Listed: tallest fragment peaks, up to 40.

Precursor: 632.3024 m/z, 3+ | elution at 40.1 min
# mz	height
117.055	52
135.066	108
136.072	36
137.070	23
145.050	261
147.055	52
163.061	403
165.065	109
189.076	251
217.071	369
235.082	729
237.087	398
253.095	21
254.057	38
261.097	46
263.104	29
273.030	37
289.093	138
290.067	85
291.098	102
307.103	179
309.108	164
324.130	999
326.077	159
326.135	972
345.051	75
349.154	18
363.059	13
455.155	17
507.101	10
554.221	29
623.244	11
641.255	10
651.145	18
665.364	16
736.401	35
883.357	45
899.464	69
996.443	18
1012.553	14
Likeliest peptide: DHSDVSNQLYANYAIGK, 99%
PTMs: none
Formula: C82H123N23O29
Precursor mass error: -0.2 ppm
Bonds covered: 8 of 16
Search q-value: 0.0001
Measured neutral mass: 1893.885 Da
Stretches of unproven order: D1-H2, S3-D4, N7-Q8, N12-K17
Peaks accounted for: 665.364 = y6; 736.401 = y7; 899.464 = y8; 1012.553 = y9; 253.095 = b2; 455.155 = b4; 554.221 = b5; 641.255 = b6; 883.357 = b8; 996.443 = b9; 235.082 = b2-H2O; 623.244 = b6-H2O

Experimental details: The study asks how after-ripening, which reduces grain dormancy, changes phosphosignaling in barley embryos during water imbibition. Freshly harvested and after-ripened half-grains were imbibed for 0, 1, 3 and 10 h, and the phosphoproteomes of the dissected embryos were compared. The sample was digested using trypsin. Mass spectrometer used: TripleTOF 5600.